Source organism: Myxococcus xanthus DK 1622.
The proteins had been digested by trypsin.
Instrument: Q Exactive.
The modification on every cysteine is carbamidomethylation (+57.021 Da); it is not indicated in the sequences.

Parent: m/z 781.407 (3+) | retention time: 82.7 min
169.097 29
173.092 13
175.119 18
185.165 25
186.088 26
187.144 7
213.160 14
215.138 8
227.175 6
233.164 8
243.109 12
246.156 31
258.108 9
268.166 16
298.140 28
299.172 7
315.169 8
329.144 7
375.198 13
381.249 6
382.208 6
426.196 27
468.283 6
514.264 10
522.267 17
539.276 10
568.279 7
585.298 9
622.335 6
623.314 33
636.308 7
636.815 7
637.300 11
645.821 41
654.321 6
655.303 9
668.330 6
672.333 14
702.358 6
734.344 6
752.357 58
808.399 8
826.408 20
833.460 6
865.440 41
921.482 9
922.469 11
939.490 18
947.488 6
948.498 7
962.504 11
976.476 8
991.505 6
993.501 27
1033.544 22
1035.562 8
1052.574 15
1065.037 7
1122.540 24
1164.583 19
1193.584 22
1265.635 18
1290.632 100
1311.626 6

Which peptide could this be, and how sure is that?
TAVNQASPGLLPAEQLETFEAR
Reliability: 99%
Lower-ranked matches: -

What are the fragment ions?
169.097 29 int. PA
173.092 13 b2+
175.119 18 y1+
185.165 25 ?
186.088 26 ?
187.144 7 ?
213.160 14 ?
215.138 8 ?
227.175 6 int. LL
233.164 8 ?
243.109 12 int. NQ
246.156 31 y2+
258.108 9 int. EQ
268.166 16 int. PGL
298.140 28 int. PAE
299.172 7 ?
315.169 8 ?
329.144 7 int. AEQ
375.198 13 y3+
381.249 6 int. PGLL
382.208 6 ?
426.196 27 int. PAEQ
468.283 6 ?
514.264 10 b5+
522.267 17 y4+
539.276 10 ?
568.279 7 b6-NH3+
585.298 9 b6+
622.335 6 ?
623.314 33 y5+
636.308 7 ?
636.815 7 y11-H2O++
637.300 11 y11-NH3++
645.821 41 y11++
654.321 6 b7-H2O+
655.303 9 b7-NH3+
668.330 6 ?
672.333 14 b7+
702.358 6 y12++
734.344 6 y6-H2O+
752.357 58 y6+
808.399 8 b9-H2O+
826.408 20 b9+
833.460 6 ?
865.440 41 y7+
921.482 9 b10-H2O+
922.469 11 b10-NH3+
939.490 18 b10+
947.488 6 ?
948.498 7 ?
962.504 11 ?
976.476 8 y8-NH3+
991.505 6 ?
993.501 27 y8+
1033.544 22 ?
1035.562 8 ?
1052.574 15 b11+
1065.037 7 ?
1122.540 24 y9+
1164.583 19 ?
1193.584 22 y10+
1265.635 18 ?
1290.632 100 y11+
1311.626 6 ?
Likely interfering peptide: ANLTMAEELTELTK/2 at m/z 782.40, with 186.088: b2+; 299.172: b3+; 833.460: y7+; 962.504: y8+; 1033.544: y9+; 1164.583: y10+; 1265.635: y11+